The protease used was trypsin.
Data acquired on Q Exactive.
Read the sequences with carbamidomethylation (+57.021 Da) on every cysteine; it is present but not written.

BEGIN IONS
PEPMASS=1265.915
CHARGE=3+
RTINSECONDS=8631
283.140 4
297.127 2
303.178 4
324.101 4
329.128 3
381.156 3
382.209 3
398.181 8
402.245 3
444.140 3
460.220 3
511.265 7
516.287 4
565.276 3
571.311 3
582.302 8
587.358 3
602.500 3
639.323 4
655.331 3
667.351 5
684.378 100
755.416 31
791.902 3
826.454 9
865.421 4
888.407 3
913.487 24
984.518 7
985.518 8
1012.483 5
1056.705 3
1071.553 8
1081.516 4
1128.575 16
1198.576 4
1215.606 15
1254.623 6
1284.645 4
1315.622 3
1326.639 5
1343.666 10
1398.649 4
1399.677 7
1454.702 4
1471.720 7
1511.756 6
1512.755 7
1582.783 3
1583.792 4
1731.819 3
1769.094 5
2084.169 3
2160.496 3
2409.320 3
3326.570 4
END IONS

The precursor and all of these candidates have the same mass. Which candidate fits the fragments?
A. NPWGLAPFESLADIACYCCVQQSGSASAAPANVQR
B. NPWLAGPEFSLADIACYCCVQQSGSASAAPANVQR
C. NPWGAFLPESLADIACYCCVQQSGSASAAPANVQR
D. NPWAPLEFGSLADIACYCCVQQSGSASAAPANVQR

Selected: B, NPWLAGPEFSLADIACYCCVQQSGSASAAPANVQR. Matched ions (b and y): 19 for A, 21 for B, 18 for C and 18 for D.

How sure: 99%
Fragment matches:
* 283.140 = int. PAN
* 303.178 = y2
* 324.101 = int. CY
* 381.156 = b3-NH3
* 382.209 = int. PANV
* 398.181 = b3
* 402.245 = y3
* 511.265 = b4
* 516.287 = y4
* 565.276 = b5-NH3
* 582.302 = b5
* 639.323 = b6
* 667.351 = y6-NH3
* 684.378 = y6
* 755.416 = y7
* 826.454 = y8
* 865.421 = b8
* 913.487 = y9
* 984.518 = y10
* 985.518 = y10 13C
* 1012.483 = b9
* 1071.553 = y11
* 1081.516 = b10-H2O
* 1128.575 = y12
* 1198.576 = y13-NH3
* 1215.606 = y13
* 1326.639 = y14-NH3
* 1343.666 = y14
* 1454.702 = y15-NH3
* 1471.720 = y15
* 1511.756 = b14
* 1512.755 = b14 13C
* 1582.783 = b15
* 1583.792 = b15 13C